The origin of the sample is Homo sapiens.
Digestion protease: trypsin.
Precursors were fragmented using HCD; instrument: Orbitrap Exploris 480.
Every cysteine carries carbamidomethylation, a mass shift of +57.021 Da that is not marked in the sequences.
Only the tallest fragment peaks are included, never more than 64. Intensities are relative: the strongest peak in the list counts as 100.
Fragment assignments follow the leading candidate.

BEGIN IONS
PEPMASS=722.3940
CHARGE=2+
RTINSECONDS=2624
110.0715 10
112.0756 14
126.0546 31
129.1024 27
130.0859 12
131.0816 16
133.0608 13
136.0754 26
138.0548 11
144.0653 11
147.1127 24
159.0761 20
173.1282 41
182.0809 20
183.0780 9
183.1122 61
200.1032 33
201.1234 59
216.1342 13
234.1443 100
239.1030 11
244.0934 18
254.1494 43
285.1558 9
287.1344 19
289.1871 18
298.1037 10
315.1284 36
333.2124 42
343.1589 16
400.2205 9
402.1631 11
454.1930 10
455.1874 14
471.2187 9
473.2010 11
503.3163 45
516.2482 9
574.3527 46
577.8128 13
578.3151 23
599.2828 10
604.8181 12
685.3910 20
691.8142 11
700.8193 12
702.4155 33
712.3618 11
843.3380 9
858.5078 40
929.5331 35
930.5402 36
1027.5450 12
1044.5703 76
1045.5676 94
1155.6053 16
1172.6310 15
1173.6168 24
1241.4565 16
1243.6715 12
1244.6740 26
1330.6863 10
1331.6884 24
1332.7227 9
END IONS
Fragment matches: 147.1127 -> y1 +K, 234.1443 -> y2 +S, 333.2124 -> y3 +V, 503.3163 -> y5 +GL, 574.3527 -> y6 +A, 702.4155 -> y7 +Q, 858.5078 -> y8 +K[+27.9949], 929.5331 -> y9 +A, 1044.5703 -> y10 +D, 1172.6310 -> y11 +Q, 1243.6715 -> y12 +A, 1330.6863 -> y13 +S, 201.1234 -> b2 +IS, 400.2205 -> b4 +AQ, 129.1024 -> y1-18, 130.0859 -> y1-17, 216.1342 -> y2-18, 685.3910 -> y7-17, 1027.5450 -> y10-17, 1155.6053 -> y11-17, 577.8128 -> y11-18^2, 578.3151 -> y11-17^2, 183.1122 -> b2-18, 254.1494 -> b3-18, 173.1282 -> a2, 131.0816 -> int. SA-28, 159.0761 -> int. SA, 200.1032 -> int. AQ, 244.0934 -> int. QD, 285.1558 -> int. K[+27.9949]Q, 287.1344 -> int. SAQ, 315.1284 -> int. AQD, 343.1589 -> int. DAK[+27.9949], 402.1631 -> int. SAQD, 471.2187 -> int. QDAK[+27.9949], 930.5402 -> y9 iso1, 1045.5676 -> y10 iso1
Match: ISAQDAK[+27.9949]QAGLVSK
Conf.: 90%
Modified residues: formylation on K7
Chemical formula: C61H106N18O22
Precursor mass error: +0.4 ppm
Share of listed intensity explained: 74%
Protein: Enoyl-CoA hydratase, mitochondrial (ECHS1, P30084)
Protein positions: 198-211
Organism: Homo sapiens
Precursor neutral mass: 1442.773 Da
Order taken from the database: G10-L11